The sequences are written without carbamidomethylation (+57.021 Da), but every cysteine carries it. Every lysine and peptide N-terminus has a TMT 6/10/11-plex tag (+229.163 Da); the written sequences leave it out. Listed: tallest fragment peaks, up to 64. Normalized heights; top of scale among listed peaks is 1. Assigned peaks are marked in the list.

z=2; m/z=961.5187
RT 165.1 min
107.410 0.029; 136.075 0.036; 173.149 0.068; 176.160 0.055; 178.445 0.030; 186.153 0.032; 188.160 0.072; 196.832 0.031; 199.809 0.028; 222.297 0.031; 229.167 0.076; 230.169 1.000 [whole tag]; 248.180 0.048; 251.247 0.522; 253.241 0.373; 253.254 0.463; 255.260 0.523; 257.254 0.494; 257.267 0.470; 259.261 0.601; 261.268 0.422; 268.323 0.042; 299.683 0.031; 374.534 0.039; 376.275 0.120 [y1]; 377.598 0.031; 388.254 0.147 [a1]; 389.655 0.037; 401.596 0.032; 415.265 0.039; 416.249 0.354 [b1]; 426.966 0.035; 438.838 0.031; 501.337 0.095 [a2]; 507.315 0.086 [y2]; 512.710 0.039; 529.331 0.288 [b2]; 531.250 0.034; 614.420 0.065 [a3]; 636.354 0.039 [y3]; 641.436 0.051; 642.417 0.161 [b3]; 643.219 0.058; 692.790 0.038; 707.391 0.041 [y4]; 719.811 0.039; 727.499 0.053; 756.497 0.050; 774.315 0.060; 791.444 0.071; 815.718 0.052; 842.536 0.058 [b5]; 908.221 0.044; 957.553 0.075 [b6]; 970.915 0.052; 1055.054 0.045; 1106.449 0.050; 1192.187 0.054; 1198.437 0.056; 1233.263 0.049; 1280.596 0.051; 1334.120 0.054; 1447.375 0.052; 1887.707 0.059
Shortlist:
1. WLLLSDEEAEMK (99%)
Error: -2.3 ppm
Share of listed intensity explained: 30%
Bonds covered: 9 of 11
Protein match: C2 domain-containing protein (MGAL_10B020793, A0A8B6DMF0)
Protein positions: 313-324
Organism: Mytilus galloprovincialis
Neutral mass: 1921.023 Da
Order not shown by the fragments: L4-S5

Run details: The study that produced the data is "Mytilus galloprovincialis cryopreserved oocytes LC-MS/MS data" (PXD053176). The biological material was derived from Mytilus galloprovincialis. Recorded for this sample: material: oocytes; multiplexed conditions: seawater control, DMSO 1.5 M, ethylene glycol 1.5 M, each cryoprotectant with flash freezing or monitored slow freezing; fraction: 5. Digestion enzyme: trypsin. The instrument in this experiment was LTQ Orbitrap Elite.